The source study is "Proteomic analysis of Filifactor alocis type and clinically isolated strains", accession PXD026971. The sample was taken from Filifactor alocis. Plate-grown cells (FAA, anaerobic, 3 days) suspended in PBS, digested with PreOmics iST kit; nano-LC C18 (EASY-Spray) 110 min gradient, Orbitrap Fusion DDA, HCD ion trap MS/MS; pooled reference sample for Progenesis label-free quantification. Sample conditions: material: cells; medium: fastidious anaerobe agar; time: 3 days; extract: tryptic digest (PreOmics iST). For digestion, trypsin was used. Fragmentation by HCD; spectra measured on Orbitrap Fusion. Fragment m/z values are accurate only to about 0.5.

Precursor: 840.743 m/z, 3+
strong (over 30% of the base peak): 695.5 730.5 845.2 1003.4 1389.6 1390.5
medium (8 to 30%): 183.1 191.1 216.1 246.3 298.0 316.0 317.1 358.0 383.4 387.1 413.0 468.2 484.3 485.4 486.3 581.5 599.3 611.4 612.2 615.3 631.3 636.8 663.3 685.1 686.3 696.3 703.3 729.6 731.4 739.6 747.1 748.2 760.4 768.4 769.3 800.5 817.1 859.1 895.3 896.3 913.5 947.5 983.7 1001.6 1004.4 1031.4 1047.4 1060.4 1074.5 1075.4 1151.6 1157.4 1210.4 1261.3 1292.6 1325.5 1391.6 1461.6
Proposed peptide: MSPLSDTTNLAPAM(+15.99)AGTDVFTHVK
Confidence: 0.99
Alternative assignments: -
Elemental formula: C108H174N28O37S2
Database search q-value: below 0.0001
Source protein: Na+/H+ antiporter NhaC (nhaC, E8RK79)
Location: 170-193
Precursor neutral mass: 2519.207 Da
Fragment annotation:
- y13++, 695.5
- y9, 1003.4
- y13, 1389.6
- y6 or y14++, 730.5
- y13 M+1, 1390.5
- y7, 845.2
- b3, 316.0
- y9 M+1, 1004.4
- y11++, 611.4
- y10, 1074.5
- y22++, 1151.6
- b3-H2O, 298.0
- y12, 1292.6
- y4, 484.3
- b10, 1060.4
- y5, 631.3